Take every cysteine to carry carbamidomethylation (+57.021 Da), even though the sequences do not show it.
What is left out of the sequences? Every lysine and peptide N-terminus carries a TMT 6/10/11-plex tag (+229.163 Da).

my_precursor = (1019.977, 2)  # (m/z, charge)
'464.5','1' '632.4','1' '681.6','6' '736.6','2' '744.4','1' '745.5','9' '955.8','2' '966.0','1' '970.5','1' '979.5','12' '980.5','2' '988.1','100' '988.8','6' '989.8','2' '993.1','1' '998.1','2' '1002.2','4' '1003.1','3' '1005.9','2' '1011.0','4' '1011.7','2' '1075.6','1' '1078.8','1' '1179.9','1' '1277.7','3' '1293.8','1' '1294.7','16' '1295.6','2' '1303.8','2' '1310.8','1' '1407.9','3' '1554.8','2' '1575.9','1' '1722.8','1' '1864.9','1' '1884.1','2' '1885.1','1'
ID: SFGSQNNNTDIM[Oxidation]FYR
Chance of being right: 99%
Next best: n/a
PTMs: oxidation on M12; Elemental formula: C85[13C]4H132N23[15N]O29S; Share of listed intensity explained: 20%; Bond coverage: 4 of 14; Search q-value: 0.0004; From protein: Ryanodine receptor 2 (Ryr2, E9Q401); Residues: 1289-1303; Protein's organism: Mus musculus; Measured neutral mass: 2037.939 Da; Order not shown by the fragments: S1-Q5, T9-D10, M12-R15
Explained peaks: b5 (736.6) | y5 (745.5) | prec-H2O^2 (1011.0) | b8 (1078.8) | b10-NH3 (1277.7) | b10 (1294.7) | b10 isotope (1295.6) | b11 (1407.9)

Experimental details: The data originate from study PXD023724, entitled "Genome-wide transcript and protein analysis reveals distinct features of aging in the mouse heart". Sample origin: Mus musculus. Recorded for this sample: strain: Diversity Outbred; material: heart; mixed in run: 10 mice of ages 6, 12 and 18 months, both sexes. The digest was prepared with trypsin. Spectra were acquired by CID fragmentation; the instrument was Orbitrap Fusion. Low-resolution MS/MS; allow 0.5 m/z on fragment masses.